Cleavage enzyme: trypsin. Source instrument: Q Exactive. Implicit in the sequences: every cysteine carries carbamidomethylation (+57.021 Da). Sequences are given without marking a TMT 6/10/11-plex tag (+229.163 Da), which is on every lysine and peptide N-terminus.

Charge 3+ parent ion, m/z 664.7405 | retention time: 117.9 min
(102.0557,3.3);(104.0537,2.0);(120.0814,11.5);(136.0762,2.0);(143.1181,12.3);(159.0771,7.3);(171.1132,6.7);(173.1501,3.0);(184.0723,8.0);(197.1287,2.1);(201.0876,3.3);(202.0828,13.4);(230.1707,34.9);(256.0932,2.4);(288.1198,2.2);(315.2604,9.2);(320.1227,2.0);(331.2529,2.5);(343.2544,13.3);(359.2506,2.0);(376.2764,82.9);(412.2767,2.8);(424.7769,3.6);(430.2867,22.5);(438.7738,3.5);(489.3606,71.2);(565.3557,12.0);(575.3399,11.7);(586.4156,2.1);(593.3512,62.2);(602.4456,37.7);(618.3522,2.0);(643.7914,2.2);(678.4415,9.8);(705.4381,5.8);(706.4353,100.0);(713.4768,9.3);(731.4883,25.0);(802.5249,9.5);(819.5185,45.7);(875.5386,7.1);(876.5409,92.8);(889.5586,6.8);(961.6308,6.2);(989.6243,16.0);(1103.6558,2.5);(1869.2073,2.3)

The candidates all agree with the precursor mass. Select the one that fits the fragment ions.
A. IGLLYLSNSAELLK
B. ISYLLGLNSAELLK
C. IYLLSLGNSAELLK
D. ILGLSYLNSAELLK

B fits best.

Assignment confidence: 99%
Explained peaks: 376.2764 y1; 489.3606 y2; 602.4456 y3; 731.4883 y4; 802.5249 y5; 889.5586 y6; 343.2544 b1; 430.2867 b2; 593.3512 b3; 706.4353 b4; 819.5185 b5; 876.5409 b6; 989.6243 b7; 359.2506 y1-17; 713.4768 y4-18; 412.2767 b2-18; 575.3399 b3-18; 315.2604 a1; 565.3557 a3; 678.4415 a4; 961.6308 a7; 143.1181 int. LG-28; 159.0771 int. SA; 171.1132 int. LG; 184.0723 int. NS-18; 201.0876 int. AE; 202.0828 int. NS; 288.1198 int. SAE; 102.0557 imm E; 136.0762 imm Y; 230.1707 whole tag